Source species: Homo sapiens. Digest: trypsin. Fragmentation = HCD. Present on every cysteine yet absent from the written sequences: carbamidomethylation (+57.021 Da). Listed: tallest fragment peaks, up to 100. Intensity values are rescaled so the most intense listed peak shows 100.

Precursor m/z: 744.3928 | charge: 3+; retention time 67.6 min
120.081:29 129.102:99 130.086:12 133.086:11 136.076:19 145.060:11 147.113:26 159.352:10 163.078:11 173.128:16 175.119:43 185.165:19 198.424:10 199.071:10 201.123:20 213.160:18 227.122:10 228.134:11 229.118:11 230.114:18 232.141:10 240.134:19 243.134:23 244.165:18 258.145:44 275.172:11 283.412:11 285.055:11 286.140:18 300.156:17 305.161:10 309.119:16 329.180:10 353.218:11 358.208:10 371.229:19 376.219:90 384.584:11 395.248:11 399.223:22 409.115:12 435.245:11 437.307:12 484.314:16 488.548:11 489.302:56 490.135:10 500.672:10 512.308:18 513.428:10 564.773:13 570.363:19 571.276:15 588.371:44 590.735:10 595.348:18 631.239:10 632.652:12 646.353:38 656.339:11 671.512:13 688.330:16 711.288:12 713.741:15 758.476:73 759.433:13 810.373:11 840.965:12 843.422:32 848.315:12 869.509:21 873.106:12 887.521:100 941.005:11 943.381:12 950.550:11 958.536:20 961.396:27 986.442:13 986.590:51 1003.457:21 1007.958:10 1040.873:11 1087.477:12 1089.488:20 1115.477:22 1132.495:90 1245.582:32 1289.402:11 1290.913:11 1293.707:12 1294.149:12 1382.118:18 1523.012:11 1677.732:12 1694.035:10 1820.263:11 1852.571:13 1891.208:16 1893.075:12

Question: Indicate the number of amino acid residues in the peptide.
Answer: Length: 20 residues.

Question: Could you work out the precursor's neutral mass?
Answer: 2230.157 Da, which is the difference m/z − 1.00728 multiplied by 3.

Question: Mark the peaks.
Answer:
- y1, 147.113
- y2, 275.172
- y3, 376.219
- y4, 489.302
- y5, 588.371
- y7, 758.476
- y8, 887.521
- y9, 986.590
- b8, 843.422
- b9, 1003.457
- b10, 1132.495
- b11, 1245.582
- y1-18, 129.102
- y1-17, 130.086
- y2-17, 258.145
- y3-18, 358.208
- y5-18, 570.363
- y7-17^2, 371.229
- y8-18, 869.509
- b10-17, 1115.477
- internal LGG, 228.134
- internal VEG, 286.140
- internal EGL, 300.156
- internal LGGT, 329.180
- internal LVEG, 399.223

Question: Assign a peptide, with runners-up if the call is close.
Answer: (+43.01)-KLGGTIDDCELVEGLVLTQK
Match probability: 99%

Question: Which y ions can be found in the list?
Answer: y1, y2, y3, y4, y5, y7, y8 and y9.